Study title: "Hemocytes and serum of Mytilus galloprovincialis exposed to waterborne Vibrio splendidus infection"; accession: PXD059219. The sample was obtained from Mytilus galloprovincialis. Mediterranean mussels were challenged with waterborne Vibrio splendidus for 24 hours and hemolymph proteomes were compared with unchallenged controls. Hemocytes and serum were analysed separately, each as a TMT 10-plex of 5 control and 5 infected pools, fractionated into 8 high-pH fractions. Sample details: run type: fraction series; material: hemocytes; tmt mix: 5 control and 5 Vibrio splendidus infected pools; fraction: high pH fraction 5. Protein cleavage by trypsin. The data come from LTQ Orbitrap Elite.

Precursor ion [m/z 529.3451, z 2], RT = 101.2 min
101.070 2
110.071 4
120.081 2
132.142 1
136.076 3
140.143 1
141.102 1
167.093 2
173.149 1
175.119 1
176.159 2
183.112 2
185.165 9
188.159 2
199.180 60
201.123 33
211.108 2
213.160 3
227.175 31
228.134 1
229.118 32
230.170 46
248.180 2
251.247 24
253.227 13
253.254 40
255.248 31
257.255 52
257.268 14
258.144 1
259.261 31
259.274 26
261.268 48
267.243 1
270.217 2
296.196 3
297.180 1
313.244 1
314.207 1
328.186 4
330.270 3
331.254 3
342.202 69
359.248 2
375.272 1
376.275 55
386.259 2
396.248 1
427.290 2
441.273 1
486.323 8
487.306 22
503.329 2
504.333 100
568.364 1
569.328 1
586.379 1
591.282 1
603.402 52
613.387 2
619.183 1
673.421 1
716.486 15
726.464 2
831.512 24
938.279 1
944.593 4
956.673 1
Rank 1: LLDIVQK(tmt)
Posterior probability: 0.35
Other contenders: ILDLVQK(tmt) (confidence 0.30); IIDIVQK(tmt) (confidence 0.30)
Interpreted peaks for the leading candidate: 101.070 is Imm-Q; 185.165 is internal IV-CO; 199.180 is a2+; 201.123 is internal LD-CO; 213.160 is internal IV; 227.175 is b2+; 228.134 is internal VQ; 229.118 is internal LD; 230.170 is cleaved tag; 314.207 is a3+; 328.186 is internal DIV; 342.202 is b3+; 359.248 is y1-NH3+; 376.275 is y1+; 441.273 is internal LDIV; 486.323 is y2-H2O+; 487.306 is y2-NH3+; 504.333 is y2+; 586.379 is y3-NH3+; 603.402 is y3+; 716.486 is y4+; 831.512 is y5+; 944.593 is y6+